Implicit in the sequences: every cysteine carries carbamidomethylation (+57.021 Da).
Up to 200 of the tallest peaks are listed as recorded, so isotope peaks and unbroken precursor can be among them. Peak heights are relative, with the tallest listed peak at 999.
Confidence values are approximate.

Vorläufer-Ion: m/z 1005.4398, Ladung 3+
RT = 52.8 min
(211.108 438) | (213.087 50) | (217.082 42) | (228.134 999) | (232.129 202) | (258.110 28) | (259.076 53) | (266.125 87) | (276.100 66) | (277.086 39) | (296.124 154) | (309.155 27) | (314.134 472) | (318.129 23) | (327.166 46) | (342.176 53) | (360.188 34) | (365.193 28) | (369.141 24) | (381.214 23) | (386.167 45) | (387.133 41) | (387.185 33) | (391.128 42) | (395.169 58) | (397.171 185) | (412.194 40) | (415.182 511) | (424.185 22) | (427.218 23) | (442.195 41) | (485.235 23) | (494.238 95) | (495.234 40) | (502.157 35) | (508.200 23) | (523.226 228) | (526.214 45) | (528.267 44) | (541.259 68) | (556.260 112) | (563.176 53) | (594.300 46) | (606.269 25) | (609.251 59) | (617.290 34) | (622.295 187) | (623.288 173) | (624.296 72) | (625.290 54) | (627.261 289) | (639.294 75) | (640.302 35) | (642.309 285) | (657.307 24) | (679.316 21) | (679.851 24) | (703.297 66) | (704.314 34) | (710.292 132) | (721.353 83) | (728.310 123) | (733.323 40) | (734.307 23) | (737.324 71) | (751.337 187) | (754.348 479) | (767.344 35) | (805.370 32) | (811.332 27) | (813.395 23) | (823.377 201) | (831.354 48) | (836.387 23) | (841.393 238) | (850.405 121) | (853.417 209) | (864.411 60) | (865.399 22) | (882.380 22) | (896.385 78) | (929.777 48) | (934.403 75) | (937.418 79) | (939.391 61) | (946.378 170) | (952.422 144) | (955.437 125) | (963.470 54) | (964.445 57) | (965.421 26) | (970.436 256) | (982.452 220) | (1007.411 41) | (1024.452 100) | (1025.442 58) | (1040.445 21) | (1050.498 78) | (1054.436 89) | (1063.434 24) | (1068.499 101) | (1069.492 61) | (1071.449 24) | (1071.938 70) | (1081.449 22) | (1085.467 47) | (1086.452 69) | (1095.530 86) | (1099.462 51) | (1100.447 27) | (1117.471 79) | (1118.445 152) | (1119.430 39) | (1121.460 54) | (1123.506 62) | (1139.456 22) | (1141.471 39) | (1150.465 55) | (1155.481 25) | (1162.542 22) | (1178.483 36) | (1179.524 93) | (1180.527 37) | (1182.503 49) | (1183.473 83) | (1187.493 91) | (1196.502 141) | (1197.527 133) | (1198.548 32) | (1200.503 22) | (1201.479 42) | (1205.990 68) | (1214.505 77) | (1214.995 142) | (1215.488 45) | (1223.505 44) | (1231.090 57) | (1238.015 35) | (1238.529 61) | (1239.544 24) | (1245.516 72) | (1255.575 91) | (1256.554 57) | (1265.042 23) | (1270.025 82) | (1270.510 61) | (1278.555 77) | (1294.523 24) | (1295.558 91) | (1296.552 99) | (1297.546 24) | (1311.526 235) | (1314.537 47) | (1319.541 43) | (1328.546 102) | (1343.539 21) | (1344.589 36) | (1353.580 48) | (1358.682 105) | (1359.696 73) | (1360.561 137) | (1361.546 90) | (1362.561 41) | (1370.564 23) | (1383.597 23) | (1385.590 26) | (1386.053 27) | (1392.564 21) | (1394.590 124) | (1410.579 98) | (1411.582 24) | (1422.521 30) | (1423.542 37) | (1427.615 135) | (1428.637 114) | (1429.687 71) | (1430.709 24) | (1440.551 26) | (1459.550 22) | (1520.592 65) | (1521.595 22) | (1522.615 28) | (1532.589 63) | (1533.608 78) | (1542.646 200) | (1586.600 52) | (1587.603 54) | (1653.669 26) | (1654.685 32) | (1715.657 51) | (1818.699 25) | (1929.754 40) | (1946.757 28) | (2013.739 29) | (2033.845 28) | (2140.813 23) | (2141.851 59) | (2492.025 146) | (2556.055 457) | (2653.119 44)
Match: VQPTDTPDTLEM[+15.9949]QDGDCLEVHQEQVGG
Est. probability: 0.90
Mods: oxidation on M12; Error: +1.9 ppm; Backbone bonds with an ion: 16 of 26; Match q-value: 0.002; Source protein: Ubiquitin-like domain-containing protein (SMACR_08473, A0A8S8ZGP5); Residues: 71-97; Organism: Sordaria macrospora; Peptide ends: one end was not made by the enzyme
Ion assignments:
b2-NH3	211.108
b2	228.134
y3	232.129
int PTD-H2O	296.124
int QPT-H2O	309.155
int PTD	314.134
int TDT	318.129
int QPT	327.166
y4-H2O	342.176
y4	360.188
int VHQ	365.193
int QEQ	386.167
int M[+15.9949]QD	391.128
int HQE	395.169
int PTDT	415.182
y8(2+)	427.218
int QPTD	442.195
int QEQV	485.235
int EVHQ	494.238
int HQEQ	523.226
b5	541.259
int PDTLE	556.260
y6	617.290
b6-NH3	625.290
int PTDTPD	627.261
b6	642.309
int PDTLEM[+15.9949]	703.297
b7-H2O	721.353
y7-NH3	737.324
y7	754.348
b8-H2O	836.387
y8	853.417
b9-H2O	937.418
b9	955.437
y9-H2O	964.445
y9-NH3	965.421
y9	982.452
b10-H2O	1050.498
y10	1095.530
y21-NH3(2+)	1178.483
y11-NH3	1238.529
y11	1255.575
b23-NH3(2+)	1319.541
b12	1344.589
y12-NH3	1353.580
b24-NH3(2+)	1383.597
y25-NH3(2+)	1385.590
y13-NH3	1410.579
y13-NH3 M+1	1411.582
y13	1427.615
y14	1542.646
y15-NH3	1653.669
y15-NH3 M+1	1654.685
y17-NH3	1929.754
y17	1946.757

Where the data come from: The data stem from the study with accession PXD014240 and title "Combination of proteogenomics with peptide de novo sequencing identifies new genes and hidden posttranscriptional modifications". Organism: Sordaria macrospora. Conditions of this sample: strain: R19027 (wild type); genotype: wild type; genome: PRJNA391581; material: mycelium; time: 7 days; medium: BMM liquid medium; method: trypsin digestion, pH 8. Digestion protease: trypsin.